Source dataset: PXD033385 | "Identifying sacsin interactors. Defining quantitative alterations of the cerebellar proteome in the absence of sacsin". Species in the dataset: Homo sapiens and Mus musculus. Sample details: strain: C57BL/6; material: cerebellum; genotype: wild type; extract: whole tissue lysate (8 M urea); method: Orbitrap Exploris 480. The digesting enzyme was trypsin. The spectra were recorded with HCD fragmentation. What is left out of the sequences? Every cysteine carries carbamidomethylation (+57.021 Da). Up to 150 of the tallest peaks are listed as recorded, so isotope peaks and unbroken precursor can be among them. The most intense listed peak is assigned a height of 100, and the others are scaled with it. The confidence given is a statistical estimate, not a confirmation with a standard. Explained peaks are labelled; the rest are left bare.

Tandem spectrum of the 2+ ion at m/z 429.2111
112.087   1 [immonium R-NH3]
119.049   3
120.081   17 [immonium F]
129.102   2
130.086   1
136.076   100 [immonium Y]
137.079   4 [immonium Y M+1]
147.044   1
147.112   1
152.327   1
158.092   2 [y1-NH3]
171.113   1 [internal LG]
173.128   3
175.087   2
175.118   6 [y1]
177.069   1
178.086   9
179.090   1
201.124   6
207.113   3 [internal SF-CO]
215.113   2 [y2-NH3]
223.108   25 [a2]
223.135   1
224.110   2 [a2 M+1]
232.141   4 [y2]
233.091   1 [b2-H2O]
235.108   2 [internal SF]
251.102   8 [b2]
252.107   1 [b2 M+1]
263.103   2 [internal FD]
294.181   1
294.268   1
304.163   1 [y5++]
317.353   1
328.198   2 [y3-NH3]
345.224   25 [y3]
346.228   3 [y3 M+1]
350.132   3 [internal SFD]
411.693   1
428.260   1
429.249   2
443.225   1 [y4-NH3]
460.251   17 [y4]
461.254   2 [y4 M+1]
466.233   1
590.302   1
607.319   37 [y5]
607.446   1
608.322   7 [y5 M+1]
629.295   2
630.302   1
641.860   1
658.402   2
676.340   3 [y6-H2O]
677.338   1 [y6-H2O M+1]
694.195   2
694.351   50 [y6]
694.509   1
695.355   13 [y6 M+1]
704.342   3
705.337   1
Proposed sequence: YSFDLGR
Confidence: 99%
Alternative assignments: none in contention
Calculated mass: 856.4079 Da
Error: -0.3 ppm
Explained intensity: 87%
Bond coverage: 6 of 6
Source protein: Noelin-3 (Olfm3, P63056)
Residues: 315-321
Protein's organism: Mus musculus
Order not fixed by the main ion series: none